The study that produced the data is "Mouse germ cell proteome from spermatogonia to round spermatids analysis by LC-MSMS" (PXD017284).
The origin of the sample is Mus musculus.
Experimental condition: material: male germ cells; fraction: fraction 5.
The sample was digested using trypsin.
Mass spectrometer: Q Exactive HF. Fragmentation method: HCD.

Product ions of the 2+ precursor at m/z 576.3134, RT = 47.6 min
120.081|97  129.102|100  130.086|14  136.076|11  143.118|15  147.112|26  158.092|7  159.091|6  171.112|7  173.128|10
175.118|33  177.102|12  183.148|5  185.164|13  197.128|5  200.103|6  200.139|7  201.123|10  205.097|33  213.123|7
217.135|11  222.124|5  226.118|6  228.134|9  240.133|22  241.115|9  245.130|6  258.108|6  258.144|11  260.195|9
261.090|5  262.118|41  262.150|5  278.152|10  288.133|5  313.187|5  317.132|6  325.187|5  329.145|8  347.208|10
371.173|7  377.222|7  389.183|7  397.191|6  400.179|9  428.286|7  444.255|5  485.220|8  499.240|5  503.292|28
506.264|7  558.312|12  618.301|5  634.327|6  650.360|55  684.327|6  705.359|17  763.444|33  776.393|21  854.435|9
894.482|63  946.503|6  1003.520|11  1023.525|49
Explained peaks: 175.118 is y1; 503.292 is y5; 650.360 is y6; 763.444 is y7; 894.482 is y8; 1023.525 is y9; 258.144 is b2; 389.183 is b3; 158.092 is y1-NH3; 240.133 is b2-H2O; 241.115 is b2-NH3; 371.173 is b3-H2O; 173.128 is internal-SL-CO; 177.102 is internal-FG-CO; 201.123 is internal-SL; 205.097 is internal-FG; 217.135 is internal-ML-CO; 245.130 is internal-ML; 261.090 is internal-EM; 120.081 is F immonium
Best hit: KEMLFGSLAR (0.99)
Modifications: none | Molecular formula: C51H86N14O14S | Error: -4.0 ppm | Bond coverage: 6 of 9 | Source protein: Nardilysin (Nrdc, Q8BHG1) | Observed mass: 1150.612 Da | Stretches of unproven order: G6-A9